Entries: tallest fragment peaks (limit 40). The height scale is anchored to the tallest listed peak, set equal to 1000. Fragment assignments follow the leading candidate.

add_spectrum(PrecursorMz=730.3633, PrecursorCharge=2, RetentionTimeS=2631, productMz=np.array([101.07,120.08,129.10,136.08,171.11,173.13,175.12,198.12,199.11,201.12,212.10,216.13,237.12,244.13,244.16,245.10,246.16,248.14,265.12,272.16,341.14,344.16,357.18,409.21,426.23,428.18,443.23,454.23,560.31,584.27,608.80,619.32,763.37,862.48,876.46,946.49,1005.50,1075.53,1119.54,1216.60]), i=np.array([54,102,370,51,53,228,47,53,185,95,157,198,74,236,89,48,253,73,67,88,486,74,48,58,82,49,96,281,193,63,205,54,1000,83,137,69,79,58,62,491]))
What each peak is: 763.37 y7, 1216.60 y11, 341.14 internal-PNE, 129.10 a1, 454.23 internal-PNEI, 246.16 y2, 244.13 b2, 608.80 y11^2, 216.13 a2, 212.10 internal-PN, 876.46 y8, 120.08 imm F, 1005.50 y9, 584.27 b5, 1119.54 y10, 428.18 internal-SPNE, 357.18 internal-NEI, 175.12 y1
Assignment: [Carbamidomethyl]-VSPNEIPSAFDAR
Confidence in the match: 0.70
Observed mass: 1458.712 Da

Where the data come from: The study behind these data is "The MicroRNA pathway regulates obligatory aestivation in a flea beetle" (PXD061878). Species: Psylliodes chrysocephalus. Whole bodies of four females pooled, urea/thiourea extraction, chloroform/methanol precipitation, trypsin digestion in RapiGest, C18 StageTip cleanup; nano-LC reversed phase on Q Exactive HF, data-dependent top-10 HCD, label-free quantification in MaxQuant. Sample details: material: whole body, adult females (pool of 4). Proteins were subjected to digestion with trypsin. The fragments were produced by HCD.